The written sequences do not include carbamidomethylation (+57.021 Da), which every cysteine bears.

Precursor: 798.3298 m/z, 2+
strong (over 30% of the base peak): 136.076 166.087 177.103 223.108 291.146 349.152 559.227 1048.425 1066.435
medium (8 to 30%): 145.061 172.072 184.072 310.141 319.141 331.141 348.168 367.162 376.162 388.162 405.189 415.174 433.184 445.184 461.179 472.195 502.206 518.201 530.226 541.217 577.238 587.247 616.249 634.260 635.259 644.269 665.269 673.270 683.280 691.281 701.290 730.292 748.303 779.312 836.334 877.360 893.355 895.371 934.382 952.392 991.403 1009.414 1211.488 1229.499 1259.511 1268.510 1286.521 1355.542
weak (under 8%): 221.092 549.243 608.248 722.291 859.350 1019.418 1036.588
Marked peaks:
mz,ion
166.09,y1 +F
223.11,y2 +G
310.14,y3 +S
367.16,y4 +G
530.23,y5 +Y
587.25,y6 +G
644.27,y7 +G
701.29,y8 +G
1019.42,y12
172.07,b3 +GGG
319.14,b4 +F
376.16,b5 +G
433.18,b6 +G
577.24,b8 +GS
634.26,b9 +G
691.28,b10 +G
748.30,b11 +G
895.37,b12 +F
952.39,b13 +G
1009.41,b14 +G
1066.44,b15 +G
1229.50,b16 +Y
1286.52,b17 +G
349.15,y4-H2O
683.28,y8-H2O
1259.51,y16-H2O
415.17,b6-H2O
472.20,b7-H2O
559.23,b8-H2O
616.25,b9-H2O
673.27,b10-H2O
730.29,b11-H2O
877.36,b12-H2O
934.38,b13-H2O
991.40,b14-H2O
1048.43,b15-H2O
1211.49,b16-H2O
1268.51,b17-H2O
1355.54,b18-H2O
291.15,a4
348.17,a5
405.19,a6
549.24,a8
145.06,internal GS
221.09,internal GY
136.08,Y immonium
Candidate sequences:
1. GGGFGGGSGGGFGGGYGSGF (99%)
Mods: none
Formula: C70H90N20O24
Monoisotopic mass: 1594.6437 Da
Mass error: +0.9 ppm
Backbone bonds with an ion: 16 of 19
Taxon: Homo sapiens
Order not shown by the fragments: G7-S8

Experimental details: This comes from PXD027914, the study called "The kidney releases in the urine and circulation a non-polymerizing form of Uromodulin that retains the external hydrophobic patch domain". Sample origin: Homo sapiens. Recorded for this sample: method: Orbitrap Fusion Lumos, chymotrypsin digest, EThcD. Cleavage enzyme: chymotrypsin. Fragment ions were generated by HCD.